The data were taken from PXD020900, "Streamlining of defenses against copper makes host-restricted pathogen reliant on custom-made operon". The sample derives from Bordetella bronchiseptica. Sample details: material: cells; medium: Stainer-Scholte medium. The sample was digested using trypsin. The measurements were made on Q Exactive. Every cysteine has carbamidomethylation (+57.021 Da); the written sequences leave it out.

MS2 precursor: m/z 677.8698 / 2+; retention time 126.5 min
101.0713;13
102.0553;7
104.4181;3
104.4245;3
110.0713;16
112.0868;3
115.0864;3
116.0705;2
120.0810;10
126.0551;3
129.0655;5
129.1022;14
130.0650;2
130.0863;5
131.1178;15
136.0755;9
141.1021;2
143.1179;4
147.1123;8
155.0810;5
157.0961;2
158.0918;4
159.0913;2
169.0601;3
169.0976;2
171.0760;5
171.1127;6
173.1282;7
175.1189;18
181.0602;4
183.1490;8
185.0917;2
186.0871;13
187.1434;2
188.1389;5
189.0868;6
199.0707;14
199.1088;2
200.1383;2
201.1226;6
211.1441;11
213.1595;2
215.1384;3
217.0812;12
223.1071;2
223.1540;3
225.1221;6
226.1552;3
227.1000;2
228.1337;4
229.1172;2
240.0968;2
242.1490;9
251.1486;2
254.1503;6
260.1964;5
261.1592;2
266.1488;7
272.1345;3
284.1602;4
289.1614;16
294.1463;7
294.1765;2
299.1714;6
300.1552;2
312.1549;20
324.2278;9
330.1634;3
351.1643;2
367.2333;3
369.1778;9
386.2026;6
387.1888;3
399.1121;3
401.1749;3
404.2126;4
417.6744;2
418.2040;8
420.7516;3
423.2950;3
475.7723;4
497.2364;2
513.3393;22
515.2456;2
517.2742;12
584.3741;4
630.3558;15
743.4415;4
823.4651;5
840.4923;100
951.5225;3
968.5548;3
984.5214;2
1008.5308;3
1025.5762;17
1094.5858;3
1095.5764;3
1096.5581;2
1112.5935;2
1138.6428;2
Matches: {"ESLGQPIIVENR": "99%"}
Modified residues: none | Formula: C58H99N17O20 | Matched intensity: 60% | Bond coverage: 10 of 11 | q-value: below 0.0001 | Organism: Bordetella bronchiseptica | Neutral mass: 1353.725 Da
Interpreted peaks: 101.0713 imm. Q, 102.0553 a1+, 112.0868 imm. R-NH3, 143.1179 LG-CO internal, 158.0918 y1-NH3+, 171.1127 LG internal, 173.1282 SL-CO internal, 175.1189 y1+, 183.1490 PI-CO internal, 186.0871 GQ internal, 189.0868 a2+, 199.0707 b2-H2O+, 201.1226 SL internal, 211.1441 PI internal, 213.1595 IV internal, 217.0812 b2+, 229.1172 VE internal, 272.1345 y2-NH3+, 289.1614 y2+, 299.1714 LGQ internal, 312.1549 b3-H2O+, 324.2278 PII internal, 330.1634 b3+, 369.1778 b4-H2O+, 386.2026 SLGQ internal, 387.1888 b4+, 401.1749 y3-NH3+, 418.2040 y3+, 420.7516 y7++, 423.2950 PIIV internal, 475.7723 y8-H2O++, 497.2364 b5-H2O+, 515.2456 b5+, 517.2742 y4+, 630.3558 y5+, 743.4415 y6+, 823.4651 y7-NH3+, 840.4923 y7+, 951.5225 y8-NH3+, 968.5548 y8+, 1025.5762 y9+, 1138.6428 y10+